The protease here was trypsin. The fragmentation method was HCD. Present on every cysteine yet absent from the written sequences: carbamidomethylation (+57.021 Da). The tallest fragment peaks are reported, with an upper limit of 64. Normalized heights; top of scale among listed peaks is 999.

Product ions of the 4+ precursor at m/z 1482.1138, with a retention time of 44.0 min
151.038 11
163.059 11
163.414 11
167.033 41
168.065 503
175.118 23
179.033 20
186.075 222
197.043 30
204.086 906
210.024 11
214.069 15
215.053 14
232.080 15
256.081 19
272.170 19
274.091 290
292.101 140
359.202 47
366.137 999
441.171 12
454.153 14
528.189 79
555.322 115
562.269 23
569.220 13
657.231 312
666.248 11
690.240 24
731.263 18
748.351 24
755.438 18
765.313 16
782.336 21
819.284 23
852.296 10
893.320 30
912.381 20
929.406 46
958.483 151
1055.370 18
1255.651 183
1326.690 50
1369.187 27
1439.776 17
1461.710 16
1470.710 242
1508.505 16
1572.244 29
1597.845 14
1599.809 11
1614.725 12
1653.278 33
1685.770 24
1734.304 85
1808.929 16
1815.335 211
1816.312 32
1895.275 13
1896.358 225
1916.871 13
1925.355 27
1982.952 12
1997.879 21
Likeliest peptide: NPNNDQVFPNGTLAPSIPIWGGSWR carrying about 3188 Da of N-glycan of unsettled composition
Estimated confidence: 0.90
Labelled peaks: 175.118 -> y1, 562.269 -> y5, 748.351 -> y6, 958.483 -> y8, 1255.651 -> y11, 1326.690 -> y12, 1439.776 -> y13, 1597.845 -> y15, 1808.929 -> y17, 782.336 -> b7, 929.406 -> b8, 666.248 -> b6-NH3, 765.313 -> b7-NH3, 912.381 -> b8-NH3, 168.065 -> HexNAc-2H2O, 186.075 -> HexNAc-H2O, 204.086 -> HexNAc, 366.137 -> HexHexNAc, 528.189 -> Hex2HexNAc, 1470.710 -> Y1++, 1572.244 -> Y2++, 1653.278 -> Y3++, 1734.304 -> Y4++, 1815.335 -> Y5++, 441.171 -> int. PNND